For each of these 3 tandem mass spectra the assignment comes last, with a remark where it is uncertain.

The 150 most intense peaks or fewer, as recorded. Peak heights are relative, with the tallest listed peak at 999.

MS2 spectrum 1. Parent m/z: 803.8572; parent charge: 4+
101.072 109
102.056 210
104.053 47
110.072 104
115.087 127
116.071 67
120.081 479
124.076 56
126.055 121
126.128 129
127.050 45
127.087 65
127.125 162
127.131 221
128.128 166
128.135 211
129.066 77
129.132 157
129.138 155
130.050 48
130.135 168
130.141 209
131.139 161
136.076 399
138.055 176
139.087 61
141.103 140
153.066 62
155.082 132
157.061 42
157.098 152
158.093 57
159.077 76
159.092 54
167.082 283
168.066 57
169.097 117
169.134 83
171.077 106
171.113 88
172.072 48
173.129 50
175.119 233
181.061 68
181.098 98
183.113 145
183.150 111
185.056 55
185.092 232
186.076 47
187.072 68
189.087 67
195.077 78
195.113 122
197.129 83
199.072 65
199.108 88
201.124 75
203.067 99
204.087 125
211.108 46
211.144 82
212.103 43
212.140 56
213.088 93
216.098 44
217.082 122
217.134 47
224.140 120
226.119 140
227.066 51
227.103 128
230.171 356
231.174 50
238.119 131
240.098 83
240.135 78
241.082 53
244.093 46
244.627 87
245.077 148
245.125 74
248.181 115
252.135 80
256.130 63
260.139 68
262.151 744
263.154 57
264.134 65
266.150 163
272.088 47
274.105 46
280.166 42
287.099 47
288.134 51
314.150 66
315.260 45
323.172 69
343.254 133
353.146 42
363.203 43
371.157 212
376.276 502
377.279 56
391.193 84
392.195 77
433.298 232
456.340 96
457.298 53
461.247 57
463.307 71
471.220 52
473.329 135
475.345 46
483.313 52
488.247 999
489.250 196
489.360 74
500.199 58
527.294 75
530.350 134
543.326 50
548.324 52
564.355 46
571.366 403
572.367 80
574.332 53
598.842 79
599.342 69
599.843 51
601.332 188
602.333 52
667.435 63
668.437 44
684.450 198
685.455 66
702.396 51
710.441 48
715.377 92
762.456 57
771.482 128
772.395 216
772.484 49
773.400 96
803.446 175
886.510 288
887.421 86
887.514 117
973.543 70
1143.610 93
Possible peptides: {"(+229.16)-LLDLSDSTS(+79.97)VAS(+79.97)FPSADETDGNLPESR": "very low", "(+229.16)-LLDLSDST(+79.97)SVAS(+79.97)FPSADETDGNLPESR": "very low", "(+229.16)-LLDLSDSTS(+79.97)VASFPS(+79.97)ADETDGNLPESR": "very low", "(+229.16)-LLDLSDSTSVAS(+79.97)FPS(+79.97)ADETDGNLPESR": "very low"}
The fragments leave the site open.
Ions assigned, assuming the first: 175.119 -> y1; 262.151 -> y2; 391.193 -> y3; 488.247 -> y4; 244.627 -> y4++; 601.332 -> y5; 715.377 -> y6; 772.395 -> y7; 887.421 -> y8; 343.254 -> b1; 456.340 -> b2; 571.366 -> b3; 684.450 -> b4; 771.482 -> b5; 886.510 -> b6; 973.543 -> b7; 158.093 -> y1-NH3; 245.125 -> y2-NH3; 471.220 -> y4-NH3; 1143.610 -> b9-H3PO4; 315.260 -> a1; 238.119 -> int PSA-H2O; 256.130 -> int PSA; 274.105 -> int SAD; 287.099 -> int DGN; 371.157 -> int PSAD; 500.199 -> int PSADE; 102.056 -> immonium E; 120.081 -> immonium F; 230.171 -> whole tag; 126.128 -> reporter; 127.125 -> reporter; 127.131 -> reporter; 128.128 -> reporter; 128.135 -> reporter; 129.132 -> reporter; 129.138 -> reporter; 130.135 -> reporter; 130.141 -> reporter; 131.139 -> reporter; 231.174 -> whole tag isotope; 263.154 -> y2 isotope; 489.250 -> y4 isotope; 572.367 -> b3 isotope; 602.333 -> y5 isotope; 685.455 -> b4 isotope; 772.484 -> b5 isotope; 773.400 -> y7 isotope; 887.514 -> b6 isotope

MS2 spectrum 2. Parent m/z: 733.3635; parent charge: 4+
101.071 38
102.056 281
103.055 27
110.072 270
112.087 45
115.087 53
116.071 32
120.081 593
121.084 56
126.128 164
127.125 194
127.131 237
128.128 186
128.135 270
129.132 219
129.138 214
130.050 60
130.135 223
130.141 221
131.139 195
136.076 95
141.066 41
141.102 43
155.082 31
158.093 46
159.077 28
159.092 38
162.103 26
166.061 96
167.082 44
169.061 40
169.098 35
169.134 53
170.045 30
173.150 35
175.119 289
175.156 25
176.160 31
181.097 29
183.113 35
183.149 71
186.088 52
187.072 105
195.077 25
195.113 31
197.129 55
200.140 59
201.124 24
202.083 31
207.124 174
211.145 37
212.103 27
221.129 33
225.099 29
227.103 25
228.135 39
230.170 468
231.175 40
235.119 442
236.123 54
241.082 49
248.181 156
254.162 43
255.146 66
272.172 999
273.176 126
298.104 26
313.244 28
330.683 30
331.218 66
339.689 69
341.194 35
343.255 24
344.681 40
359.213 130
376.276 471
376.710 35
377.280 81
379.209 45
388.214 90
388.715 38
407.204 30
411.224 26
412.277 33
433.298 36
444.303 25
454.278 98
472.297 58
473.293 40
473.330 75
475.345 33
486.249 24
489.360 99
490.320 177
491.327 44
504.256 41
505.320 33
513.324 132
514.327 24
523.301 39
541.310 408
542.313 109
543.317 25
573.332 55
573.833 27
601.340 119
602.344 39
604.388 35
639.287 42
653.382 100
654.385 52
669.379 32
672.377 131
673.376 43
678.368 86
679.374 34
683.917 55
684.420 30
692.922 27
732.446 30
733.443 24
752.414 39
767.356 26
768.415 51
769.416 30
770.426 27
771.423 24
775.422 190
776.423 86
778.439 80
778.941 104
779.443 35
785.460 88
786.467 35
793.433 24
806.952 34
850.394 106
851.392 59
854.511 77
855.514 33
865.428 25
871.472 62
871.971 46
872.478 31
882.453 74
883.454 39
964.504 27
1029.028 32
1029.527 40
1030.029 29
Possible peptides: not identified

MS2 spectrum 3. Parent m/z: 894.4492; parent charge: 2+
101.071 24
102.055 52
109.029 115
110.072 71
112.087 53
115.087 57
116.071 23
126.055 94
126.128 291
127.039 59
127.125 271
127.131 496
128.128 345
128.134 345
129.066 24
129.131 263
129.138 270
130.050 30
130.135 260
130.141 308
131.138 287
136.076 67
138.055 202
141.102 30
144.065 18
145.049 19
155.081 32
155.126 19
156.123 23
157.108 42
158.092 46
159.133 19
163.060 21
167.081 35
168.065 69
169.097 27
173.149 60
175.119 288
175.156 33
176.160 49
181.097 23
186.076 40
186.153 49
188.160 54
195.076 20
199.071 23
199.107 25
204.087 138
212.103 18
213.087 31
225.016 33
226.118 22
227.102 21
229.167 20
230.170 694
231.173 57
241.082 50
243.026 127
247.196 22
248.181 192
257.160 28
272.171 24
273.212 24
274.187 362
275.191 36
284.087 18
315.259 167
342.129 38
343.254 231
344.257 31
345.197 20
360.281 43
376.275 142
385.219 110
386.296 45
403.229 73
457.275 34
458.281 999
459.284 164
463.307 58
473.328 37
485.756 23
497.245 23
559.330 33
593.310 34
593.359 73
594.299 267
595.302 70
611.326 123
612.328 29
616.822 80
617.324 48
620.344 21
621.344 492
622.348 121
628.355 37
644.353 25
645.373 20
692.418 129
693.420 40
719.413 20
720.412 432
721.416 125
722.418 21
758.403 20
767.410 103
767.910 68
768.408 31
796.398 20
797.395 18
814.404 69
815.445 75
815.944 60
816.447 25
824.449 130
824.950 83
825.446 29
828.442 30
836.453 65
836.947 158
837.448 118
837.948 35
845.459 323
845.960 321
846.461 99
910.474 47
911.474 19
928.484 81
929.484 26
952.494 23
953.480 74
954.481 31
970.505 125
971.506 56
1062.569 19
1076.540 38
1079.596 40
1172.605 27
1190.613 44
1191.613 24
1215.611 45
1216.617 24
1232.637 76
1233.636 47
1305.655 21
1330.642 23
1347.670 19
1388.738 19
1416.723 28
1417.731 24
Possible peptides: {"(+229.16)-LDYVPSSAS(+79.97)REVR": "high"}
PTMs: a TMT 6/10/11-plex tag on the N-terminus and phosphorylation on S9; Mass error: +1.2 ppm; Bond coverage: 9 of 12; Source protein: Protein FAM83H (FAM83H, Q6ZRV2); Order taken from the database: P5-A8
Ions assigned: 175.119 -> y1; 274.187 -> y2; 403.229 -> y3; 559.330 -> y4; 343.254 -> b1; 458.281 -> b2; 621.344 -> b3; 720.412 -> b4; 1062.569 -> b8; 157.108 -> y1-H2O; 158.092 -> y1-NH3; 257.160 -> y2-NH3; 385.219 -> y3-H2O; 628.355 -> y5-H3PO4; 970.505 -> y9-H3PO4; 485.756 -> y9-H3PO4++; 1232.637 -> y11-H3PO4; 616.822 -> y11-H3PO4++; 1347.670 -> y12-H3PO4; 644.353 -> b10-H3PO4++; 1416.723 -> b11-H3PO4; 758.403 -> b12-H3PO4++; 315.259 -> a1; 692.418 -> a4; 845.459 -> p-H3PO4++; 102.055 -> immonium E; 112.087 -> immonium R-NH3; 136.076 -> immonium Y; 230.170 -> whole tag; 126.128 -> reporter; 127.125 -> reporter; 127.131 -> reporter; 128.128 -> reporter; 128.134 -> reporter; 129.131 -> reporter; 129.138 -> reporter; 130.135 -> reporter; 130.141 -> reporter; 131.138 -> reporter; 231.173 -> whole tag isotope; 275.191 -> y2 isotope; 344.257 -> b1 isotope; 459.284 -> b2 isotope; 617.324 -> y11-H3PO4++ isotope; 622.348 -> b3 isotope; 693.420 -> a4 isotope; 721.416 -> b4 isotope; 722.418 -> b4 2nd isotope; 845.960 -> p-H3PO4++ isotope; 846.461 -> p-H3PO4++ 2nd isotope; 971.506 -> y9-H3PO4 isotope; 1233.636 -> y11-H3PO4 isotope; 1417.731 -> b11-H3PO4 isotope

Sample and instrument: The sample is from Homo sapiens. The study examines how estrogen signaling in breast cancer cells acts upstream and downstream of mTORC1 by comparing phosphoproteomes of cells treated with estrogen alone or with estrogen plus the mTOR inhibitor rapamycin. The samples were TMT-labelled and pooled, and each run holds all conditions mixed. Instrument: Q Exactive.